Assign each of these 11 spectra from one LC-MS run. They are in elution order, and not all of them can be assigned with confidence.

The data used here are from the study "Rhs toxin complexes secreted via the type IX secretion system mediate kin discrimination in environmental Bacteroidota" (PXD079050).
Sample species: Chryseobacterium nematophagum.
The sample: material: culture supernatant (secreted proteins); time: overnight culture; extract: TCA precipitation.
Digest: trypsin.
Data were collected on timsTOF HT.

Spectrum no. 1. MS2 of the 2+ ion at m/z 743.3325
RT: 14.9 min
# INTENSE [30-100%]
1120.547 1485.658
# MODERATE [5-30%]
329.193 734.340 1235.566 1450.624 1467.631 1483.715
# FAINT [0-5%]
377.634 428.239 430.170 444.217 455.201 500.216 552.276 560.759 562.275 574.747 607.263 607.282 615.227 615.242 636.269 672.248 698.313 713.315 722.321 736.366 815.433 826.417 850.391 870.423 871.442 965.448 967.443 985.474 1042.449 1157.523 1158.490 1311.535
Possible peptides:
- SYN[Deamidated]NRDKTESDR: likely, 65%
Identified fragments: y5 = 607.263 | y7 = 850.391 | y9 = 1120.547 | y10 = 1235.566 | b5 = 636.269 | b11 = 1311.535 | precursor-H2O^2+ = 734.340 | precursor = 1485.658

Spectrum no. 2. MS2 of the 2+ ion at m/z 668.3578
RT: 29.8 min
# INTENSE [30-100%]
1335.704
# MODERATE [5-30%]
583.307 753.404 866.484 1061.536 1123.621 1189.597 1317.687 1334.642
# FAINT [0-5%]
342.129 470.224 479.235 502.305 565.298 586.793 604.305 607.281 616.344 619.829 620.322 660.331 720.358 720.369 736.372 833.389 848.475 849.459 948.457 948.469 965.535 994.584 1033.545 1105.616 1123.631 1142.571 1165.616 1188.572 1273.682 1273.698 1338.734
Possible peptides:
- PDEKIHNNIQK: confident, 99%
Error: +5.1 ppm
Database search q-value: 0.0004
Identified fragments: y4 = 502.305 | y5 = 616.344 | y6 = 753.404 | y7 = 866.484 | y8 = 994.584 | y9 = 1123.621 | y10^2+ = 619.829 | b3 = 342.129 | b4 = 470.224 | b5 = 583.307 | b6 = 720.369 | b8 = 948.457 | b9 = 1061.536 | b10 = 1189.597 | y6-NH3 = 736.372 | y7-NH3 = 849.459 | y9-H2O = 1105.616 | b5-H2O = 565.298 | b10-NH3^2+ = 586.793 | a9 = 1033.545 | precursor = 1335.704 | internal IHNN = 479.235

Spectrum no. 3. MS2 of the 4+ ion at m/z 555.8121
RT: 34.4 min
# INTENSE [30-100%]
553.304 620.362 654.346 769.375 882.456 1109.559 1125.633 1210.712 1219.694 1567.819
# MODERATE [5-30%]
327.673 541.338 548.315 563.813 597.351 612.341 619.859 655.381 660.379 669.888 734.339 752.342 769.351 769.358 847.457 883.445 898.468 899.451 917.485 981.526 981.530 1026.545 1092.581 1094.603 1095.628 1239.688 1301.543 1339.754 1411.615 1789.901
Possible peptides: no confident match

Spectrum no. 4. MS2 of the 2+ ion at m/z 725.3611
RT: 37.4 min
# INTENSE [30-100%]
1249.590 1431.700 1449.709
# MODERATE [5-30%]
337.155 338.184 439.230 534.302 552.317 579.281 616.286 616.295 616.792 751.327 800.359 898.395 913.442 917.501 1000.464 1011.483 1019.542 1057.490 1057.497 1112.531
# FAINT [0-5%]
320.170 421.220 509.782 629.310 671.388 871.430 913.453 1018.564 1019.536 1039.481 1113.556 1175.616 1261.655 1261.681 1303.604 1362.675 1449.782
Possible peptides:
- SLHTLFSDELC[Carbamidomethyl]K: likely, 75%
Identified fragments: y6 = 751.327 | y7 = 898.395 | y8 = 1011.483 | y9 = 1112.531 | y10 = 1249.590 | y11 = 1362.675 | b3 = 338.184 | b4 = 439.230 | b5 = 552.317 | b11 = 1303.604 | y10-H2O^2+ = 616.295 | y10-NH3^2+ = 616.792 | b3-H2O = 320.170 | b4-H2O = 421.220 | b5-H2O = 534.302 | precursor = 1449.709

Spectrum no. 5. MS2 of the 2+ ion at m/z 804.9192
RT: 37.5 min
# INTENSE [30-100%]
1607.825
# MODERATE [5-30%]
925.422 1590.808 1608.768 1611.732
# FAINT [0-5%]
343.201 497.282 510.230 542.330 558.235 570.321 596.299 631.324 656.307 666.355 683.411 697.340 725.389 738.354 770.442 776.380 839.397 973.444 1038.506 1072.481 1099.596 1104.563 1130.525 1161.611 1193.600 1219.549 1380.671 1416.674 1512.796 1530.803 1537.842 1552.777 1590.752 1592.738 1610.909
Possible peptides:
- KVDNIISTIDYN[Deamidated]GR: likely, 65%
Identified fragments: y4 = 510.230 | y6 = 738.354 | y7 = 839.397 | b3 = 343.201 | b5 = 570.321 | b6 = 683.411 | b7 = 770.442 | b10 = 1099.596 | b13-H2O = 1416.674 | a5 = 542.330

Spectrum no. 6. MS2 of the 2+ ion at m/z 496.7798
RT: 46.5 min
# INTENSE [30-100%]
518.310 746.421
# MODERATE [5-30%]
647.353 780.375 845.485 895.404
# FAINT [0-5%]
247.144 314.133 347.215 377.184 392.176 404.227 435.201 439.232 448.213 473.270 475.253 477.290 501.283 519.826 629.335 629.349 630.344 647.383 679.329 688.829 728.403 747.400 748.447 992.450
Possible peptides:
- FVVEPFVR: confident, 99%
Error: -4.1 ppm
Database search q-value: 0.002
Identified fragments: y4 = 518.310 | y5 = 647.353 | y6 = 746.421 | y7 = 845.485 | b2 = 247.144 | b4 = 475.253 | y3-NH3 = 404.227 | y4-NH3 = 501.283 | y5-H2O = 629.335 | y6-H2O = 728.403

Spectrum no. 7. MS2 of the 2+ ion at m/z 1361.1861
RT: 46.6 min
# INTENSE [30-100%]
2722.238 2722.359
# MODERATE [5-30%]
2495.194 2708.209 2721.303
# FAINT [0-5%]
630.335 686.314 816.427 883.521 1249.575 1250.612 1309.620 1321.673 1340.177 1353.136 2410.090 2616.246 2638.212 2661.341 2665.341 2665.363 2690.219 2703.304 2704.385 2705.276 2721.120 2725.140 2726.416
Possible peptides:
- LIPNNYTGAYTLN[Deamidated]GGGAC[Carbamidomethyl]PSLTQPIK: possible, 55%
Identified fragments: y8 = 883.521 | y24 = 2495.194 | b7 = 816.427 | b12 = 1321.673

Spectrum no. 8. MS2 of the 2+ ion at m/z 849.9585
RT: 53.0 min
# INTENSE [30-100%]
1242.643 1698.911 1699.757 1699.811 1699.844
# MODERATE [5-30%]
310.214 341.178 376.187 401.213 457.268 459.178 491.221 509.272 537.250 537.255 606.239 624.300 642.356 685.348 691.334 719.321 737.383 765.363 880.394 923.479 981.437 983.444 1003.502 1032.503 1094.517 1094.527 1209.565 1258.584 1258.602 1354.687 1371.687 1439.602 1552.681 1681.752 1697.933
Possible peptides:
- ITLQ[Deamidated]PIQ[Deamidated]NFQLPER: possible, 50%
- ITLQ[Deamidated]PIQN[Deamidated]FQLPER: unlikely, 25%
The peaks do not settle the modification site.
Identified fragments (top candidate): y3 = 401.213 | y5 = 642.356 | y8 = 1032.503 | y10 = 1242.643 | y11 = 1371.687 | b4 = 457.268 | b3-H2O = 310.214 | precursor = 1698.911

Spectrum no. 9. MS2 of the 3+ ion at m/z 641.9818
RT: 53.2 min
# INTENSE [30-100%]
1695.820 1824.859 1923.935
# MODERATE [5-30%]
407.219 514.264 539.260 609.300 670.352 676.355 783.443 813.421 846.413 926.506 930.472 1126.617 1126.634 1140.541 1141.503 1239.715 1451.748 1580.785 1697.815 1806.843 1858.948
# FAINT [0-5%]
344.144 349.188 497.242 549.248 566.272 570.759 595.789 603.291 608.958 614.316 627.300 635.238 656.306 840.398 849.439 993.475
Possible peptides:
- YDNRPSLFM[Oxidation]LGVGYKF as its M+1 isotope: possible, 40%
Identified fragments: y4 = 514.264 | y6 = 670.352 | y7 = 783.443 | y8 = 930.472 | b7 = 846.413 | b8 = 993.475 | b8^2+ = 497.242 | b9^2+ = 570.759 | b10^2+ = 627.300

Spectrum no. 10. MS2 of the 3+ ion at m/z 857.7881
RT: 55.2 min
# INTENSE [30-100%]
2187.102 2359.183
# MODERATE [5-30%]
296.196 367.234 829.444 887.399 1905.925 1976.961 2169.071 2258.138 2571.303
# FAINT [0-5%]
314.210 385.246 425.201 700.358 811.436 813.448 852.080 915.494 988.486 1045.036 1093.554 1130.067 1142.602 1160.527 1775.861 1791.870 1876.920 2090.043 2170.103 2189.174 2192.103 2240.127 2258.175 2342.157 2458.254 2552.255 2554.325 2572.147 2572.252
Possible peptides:
- LVTAPLAN[Deamidated]GTFNTQDLTLFKDYK: possible, 40%
- LVTAPLANGTFNTQ[Deamidated]DLTLFKDYK: unlikely, 30%
- LVTAPLANGTFN[Deamidated]TQDLTLFKDYK: unlikely, 20%
The peaks do not settle the modification site.
Identified fragments (top candidate): y3 = 425.201 | y5 = 700.358 | y6 = 813.448 | y9 = 1142.602 | y16 = 1905.925 | y17 = 1976.961 | y18 = 2090.043 | y19 = 2187.102 | y20 = 2258.138 | y21 = 2359.183 | y22 = 2458.254 | b3 = 314.210 | b4 = 385.246 | y19-H2O = 2169.071 | y20-H2O = 2240.127 | y21-NH3 = 2342.157 | b3-H2O = 296.196 | b4-H2O = 367.234

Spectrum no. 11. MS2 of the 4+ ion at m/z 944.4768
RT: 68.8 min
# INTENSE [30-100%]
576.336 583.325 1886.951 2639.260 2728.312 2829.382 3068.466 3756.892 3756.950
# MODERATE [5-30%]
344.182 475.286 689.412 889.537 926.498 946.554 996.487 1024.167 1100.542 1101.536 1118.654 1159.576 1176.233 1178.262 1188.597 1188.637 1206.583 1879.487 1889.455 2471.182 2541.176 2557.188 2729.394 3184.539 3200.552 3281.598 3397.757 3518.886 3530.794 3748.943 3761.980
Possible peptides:
- KVDENGNPIRNEN[Deamidated]GDVILEEAYSVATGTVLTINTK: unlikely, 15%
- KVDEN[Deamidated]GNPIRNENGDVILEEAYSVATGTVLTINTK: unlikely, 10%
The peaks do not settle the modification site.
Identified fragments (top candidate): y4 = 475.286 | y5 = 576.336 | y6 = 689.412 | y8 = 889.537 | y9 = 946.554 | y11 = 1118.654 | b22 = 2471.182 | b25 = 2728.312 | b26 = 2829.382 | b28^3+ = 996.487 | b23-NH3 = 2541.176 | b24-H2O = 2639.260 | b29-H2O = 3068.466